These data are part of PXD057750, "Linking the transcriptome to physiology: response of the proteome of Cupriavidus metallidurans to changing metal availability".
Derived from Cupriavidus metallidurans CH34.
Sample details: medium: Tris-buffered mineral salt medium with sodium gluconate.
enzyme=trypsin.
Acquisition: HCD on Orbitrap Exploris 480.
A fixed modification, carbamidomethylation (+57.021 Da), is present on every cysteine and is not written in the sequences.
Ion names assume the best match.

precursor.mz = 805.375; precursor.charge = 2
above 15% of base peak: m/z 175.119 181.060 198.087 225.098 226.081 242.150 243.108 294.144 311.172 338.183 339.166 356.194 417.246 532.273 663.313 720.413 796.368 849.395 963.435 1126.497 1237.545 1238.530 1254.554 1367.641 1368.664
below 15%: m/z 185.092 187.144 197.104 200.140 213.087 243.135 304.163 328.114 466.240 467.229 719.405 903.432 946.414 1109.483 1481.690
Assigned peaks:
- y1, 175.119
- b2-H2O, 225.098
- b2-NH3, 226.081
- int IQ, 242.150
- b2, 243.108
- int LE, 243.135
- y2, 304.163
- b3-H2O, 338.183
- b3-NH3, 339.166
- b3, 356.194
- y3, 417.246
- b4-H2O, 466.240
- b4-NH3, 467.229
- y4, 532.273
- y5, 663.313
- p-H2O++, 796.368
- y6, 849.395
- y7-NH3, 946.414
- y7, 963.435
- y8-NH3, 1109.483
- y8, 1126.497
- y9-NH3, 1237.545
- y9, 1254.554
- y10, 1367.641
- y11, 1481.690
Suggested sequence: QNIQYNWMDLER (confidence 99%)
Modified residues: none | Backbone bonds with an ion: 11 of 11 | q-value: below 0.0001 | Species: Cupriavidus metallidurans | Stretches of unproven order: none